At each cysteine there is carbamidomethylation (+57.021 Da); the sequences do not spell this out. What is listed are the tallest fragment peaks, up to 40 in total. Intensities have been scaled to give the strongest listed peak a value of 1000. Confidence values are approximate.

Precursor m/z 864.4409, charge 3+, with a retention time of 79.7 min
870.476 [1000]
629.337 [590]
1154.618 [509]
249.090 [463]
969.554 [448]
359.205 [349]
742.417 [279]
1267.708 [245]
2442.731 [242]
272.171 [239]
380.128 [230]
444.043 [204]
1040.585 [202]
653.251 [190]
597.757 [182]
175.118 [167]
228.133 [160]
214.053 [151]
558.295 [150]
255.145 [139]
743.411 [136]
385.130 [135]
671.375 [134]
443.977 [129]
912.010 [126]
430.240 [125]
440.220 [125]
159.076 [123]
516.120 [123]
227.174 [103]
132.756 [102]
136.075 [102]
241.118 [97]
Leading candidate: TM(+15.99)MMAAIESATGIINAVQIAQASPR
Confidence: very likely
Precursor error: +3.5 ppm | Backbone bonds with an ion: 15 of 24 | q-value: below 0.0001 | Protein match: Citrate lyase subunit beta (citE, A0A0B7GXI8) | Residues: 125-149 | Observed mass: 2590.301 Da | Order taken from the database: T1-M2, M4-A6, I7-I13
Assigned peaks: 870.476 [y8]; 629.337 [y6]; 1154.618 [y11]; 249.090 [b2]; 969.554 [y9]; 359.205 [y3]; 742.417 [y7]; 1267.708 [y12]; 272.171 [y2]; 380.128 [b3]; 1040.585 [y10]; 653.251 [b6]; 175.118 [y1]; 228.133 [int IN]; 558.295 [y5]; 255.145 [y2-NH3]; 430.240 [y4]; 159.076 [int SA]; 227.174 [int II]

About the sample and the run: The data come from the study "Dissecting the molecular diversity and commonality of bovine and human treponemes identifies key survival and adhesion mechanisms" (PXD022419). Conditions of this sample: material: cell pellet. Cleaved with trypsin. Measurements were performed with Q Exactive as the instrument.